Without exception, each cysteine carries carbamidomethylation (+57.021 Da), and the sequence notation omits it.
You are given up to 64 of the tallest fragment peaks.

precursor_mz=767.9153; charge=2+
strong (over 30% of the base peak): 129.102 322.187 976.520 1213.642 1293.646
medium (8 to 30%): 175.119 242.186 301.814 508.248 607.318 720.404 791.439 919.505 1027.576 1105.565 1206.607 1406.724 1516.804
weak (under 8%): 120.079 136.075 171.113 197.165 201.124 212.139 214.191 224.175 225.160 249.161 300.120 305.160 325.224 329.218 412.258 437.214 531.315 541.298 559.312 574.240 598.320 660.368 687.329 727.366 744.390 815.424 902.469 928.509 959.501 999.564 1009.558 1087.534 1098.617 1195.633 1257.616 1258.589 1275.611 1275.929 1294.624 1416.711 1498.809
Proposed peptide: KLSTEGQALVADFR
Certainty: confident, 99%
Mods: none
Formula: C67H111N19O22
Theoretical neutral mass: 1533.8151 Da
Precursor error: +0.6 ppm
Share of listed intensity explained: 81%
Bond coverage: 13 of 13
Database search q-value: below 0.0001
Protein's organism: Sordaria macrospora
Precursor neutral mass: 1533.816 Da
Interpreted peaks: 120.079: immonium F | 171.113: VA internal | 175.119: y1 | 201.124: LS internal | 214.191: a2 | 224.175: b2-H2O | 225.160: b2-NH3 | 242.186: b2 | 305.160: y2-NH3 | 322.187: y2 | 329.218: b3 | 412.258: b4-H2O | 437.214: y3 | 508.248: y4 | 531.315: a5 | 541.298: b5-H2O | 559.312: b5 | 598.320: b6-H2O | 607.318: y5 | 720.404: y6 | 727.366: b7-NH3 | 744.390: b7 | 791.439: y7 | 815.424: b8 | 902.469: y8-NH3 | 919.505: y8 | 928.509: b9 | 959.501: y9-NH3 | 976.520: y9 | 1009.558: b10-H2O | 1027.576: b10 | 1098.617: b11 | 1105.565: y10 | 1195.633: b12-H2O | 1206.607: y11 | 1213.642: b12 | 1293.646: y12 | 1406.724: y13

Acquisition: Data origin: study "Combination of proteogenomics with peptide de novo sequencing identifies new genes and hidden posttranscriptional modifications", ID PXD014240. The biological material was derived from Sordaria macrospora. Sample details: strain: R19027 (wild type); genotype: wild type; genome: PRJNA391581; material: mycelium; time: 7 days; medium: BMM liquid medium; method: trypsin digestion, pH 8. The digesting enzyme was trypsin.